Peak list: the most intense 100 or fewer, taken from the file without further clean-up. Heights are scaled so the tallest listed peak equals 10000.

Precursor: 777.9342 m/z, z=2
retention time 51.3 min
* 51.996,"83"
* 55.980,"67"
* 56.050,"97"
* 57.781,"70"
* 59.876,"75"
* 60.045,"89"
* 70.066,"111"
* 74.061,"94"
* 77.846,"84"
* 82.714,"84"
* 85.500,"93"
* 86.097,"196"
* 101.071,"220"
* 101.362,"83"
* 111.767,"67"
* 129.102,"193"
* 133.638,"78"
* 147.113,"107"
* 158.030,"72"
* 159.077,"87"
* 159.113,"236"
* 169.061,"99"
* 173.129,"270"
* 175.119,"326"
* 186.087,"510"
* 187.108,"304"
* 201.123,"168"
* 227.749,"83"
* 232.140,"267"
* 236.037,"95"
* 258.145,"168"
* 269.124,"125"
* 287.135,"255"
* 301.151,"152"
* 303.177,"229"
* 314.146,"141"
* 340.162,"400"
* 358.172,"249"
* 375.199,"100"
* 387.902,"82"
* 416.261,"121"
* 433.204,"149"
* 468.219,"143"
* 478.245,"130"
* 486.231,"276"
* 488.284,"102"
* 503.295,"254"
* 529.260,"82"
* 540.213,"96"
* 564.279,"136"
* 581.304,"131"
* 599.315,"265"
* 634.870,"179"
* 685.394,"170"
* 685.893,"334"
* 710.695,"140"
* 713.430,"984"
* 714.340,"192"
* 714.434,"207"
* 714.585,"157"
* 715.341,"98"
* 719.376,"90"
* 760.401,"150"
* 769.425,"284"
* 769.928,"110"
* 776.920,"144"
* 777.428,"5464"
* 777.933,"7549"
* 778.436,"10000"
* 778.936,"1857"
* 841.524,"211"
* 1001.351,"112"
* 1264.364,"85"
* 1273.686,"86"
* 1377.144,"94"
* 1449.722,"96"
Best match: GQTAQLDKPISLAGR (confident)
Molecular formula: C66H115N21O22
Explained intensity: 72%
Cleavages seen: 12 of 14
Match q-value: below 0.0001
Protein's organism: Cryptococcus neoformans
Precursor neutral mass: 1553.854 Da
Residues the ladder does not order: G1-Q2, P9-I10
Fragment annotation: y1 +R 175.119; y2 +G 232.140; y3 +A 303.177; y4 +L 416.261; y5 +S 503.295; y7 +PI 713.430; y8 +K 841.524; y12^2+ 634.870; y13^2+ +T 685.394; b2 +GQ 186.087; b3 +T 287.135; b4 +A 358.172; b5 +Q 486.231; b6 +L 599.315; b7 +D 714.340; b2-NH3 169.061; b3-H2O 269.124; b4-H2O 340.162; b5-H2O 468.219; b6-H2O 581.304; prec-NH3^2+ 769.425; prec^2+ 777.933; internal IS-CO 173.129; internal IS 201.123; internal QTA 301.151; imm. S 60.045; imm. P 70.066; imm. T 74.061; imm. L/I 86.097; imm. Q 101.071; y7 isotope 714.434; b7 isotope 715.341; prec-NH3^2+ isotope 769.928; prec^2+ isotope 778.436; prec^2+ 2nd isotope 778.936

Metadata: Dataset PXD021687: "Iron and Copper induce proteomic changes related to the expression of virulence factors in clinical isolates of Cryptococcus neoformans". Material from Cryptococcus neoformans VNI was analysed. Conditions of this sample: strain: clinical isolate 2807 (VNI); material: cytoplasmic protein extract of yeast cells; medium: minimal medium. Peptides were produced with trypsin as the protease. Instrument | Q Exactive HF.